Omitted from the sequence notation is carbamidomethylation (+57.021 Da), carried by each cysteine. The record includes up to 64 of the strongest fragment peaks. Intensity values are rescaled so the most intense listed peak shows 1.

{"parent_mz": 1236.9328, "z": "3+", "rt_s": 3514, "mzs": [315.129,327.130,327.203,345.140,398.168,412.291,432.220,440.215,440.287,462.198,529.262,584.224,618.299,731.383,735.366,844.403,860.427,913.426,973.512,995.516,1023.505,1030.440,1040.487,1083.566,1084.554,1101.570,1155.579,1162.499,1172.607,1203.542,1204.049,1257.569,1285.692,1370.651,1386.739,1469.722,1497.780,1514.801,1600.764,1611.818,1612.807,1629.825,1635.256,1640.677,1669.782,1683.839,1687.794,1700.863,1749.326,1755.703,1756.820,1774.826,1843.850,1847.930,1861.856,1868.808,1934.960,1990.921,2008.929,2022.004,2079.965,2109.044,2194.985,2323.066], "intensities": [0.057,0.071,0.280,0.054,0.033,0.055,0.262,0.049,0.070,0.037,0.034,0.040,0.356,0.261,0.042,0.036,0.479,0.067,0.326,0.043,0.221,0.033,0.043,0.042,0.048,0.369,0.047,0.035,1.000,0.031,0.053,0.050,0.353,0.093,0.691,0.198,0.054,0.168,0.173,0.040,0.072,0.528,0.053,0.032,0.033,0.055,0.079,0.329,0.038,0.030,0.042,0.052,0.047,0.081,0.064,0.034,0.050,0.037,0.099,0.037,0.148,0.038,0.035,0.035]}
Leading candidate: LVNLGCATGHPSYVMSSSFAN(+0.98)QTIAQIELWQER (prob. 99%)
Molecular formula: C162H250N44O52S2; Matched intensity: 94%; Bonds covered: 21 of 32; Order taken from the database: L1-N3, G5-H10, P11-Y13, Q31-R33
Fragment assignments: 432.220 (y3), 618.299 (y4), 731.383 (y5), 860.427 (y6), 973.512 (y7), 1101.570 (y8), 1172.607 (y9), 1285.692 (y10), 1386.739 (y11), 1514.801 (y12), 1629.825 (y13), 1700.863 (y14), 1847.930 (y15), 1934.960 (y16), 2022.004 (y17), 2109.044 (y18), 1635.256 (y29^2+), 327.203 (b3), 440.287 (b4), 1023.505 (b10), 1370.651 (b13), 1469.722 (b14), 735.366 (b14^2+), 1600.764 (b15), 1687.794 (b16), 844.403 (b16^2+), 1774.826 (b17), 1861.856 (b18), 2008.929 (b19), 2079.965 (b20), 1040.487 (b20^2+), 2194.985 (b21), 2323.066 (b22), 1083.566 (y8-H2O), 1155.579 (y9-NH3), 1497.780 (y12-NH3), 1611.818 (y13-H2O), 1612.807 (y13-NH3), 1683.839 (y14-NH3), 1669.782 (b16-H2O), 1756.820 (b17-H2O), 1843.850 (b18-H2O), 1990.921 (b19-H2O), 1203.542 (b23-H2O^2+), 1204.049 (b23-NH3^2+), 412.291 (a4), 995.516 (a10), 315.129 (int(AN(+0.98)Q)), 327.130 (int(N(+0.98)QT-H2O)), 345.140 (int(N(+0.98)QT)), 462.198 (int(FAN(+0.98)Q))

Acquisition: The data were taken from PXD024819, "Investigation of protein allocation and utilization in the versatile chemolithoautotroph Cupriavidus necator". Sample species: Cupriavidus necator H16. The sample: strain: H16 (DSM 428); genome: GCA_000009285.2; material: whole cells; setting: chemostat steady state; medium: minimal medium, ammonium limitation (fructose carbon source); dilution rate: 0.25 per hour. Digestion enzyme: trypsin. Acquisition details: instrument Q Exactive HF, fragmentation HCD.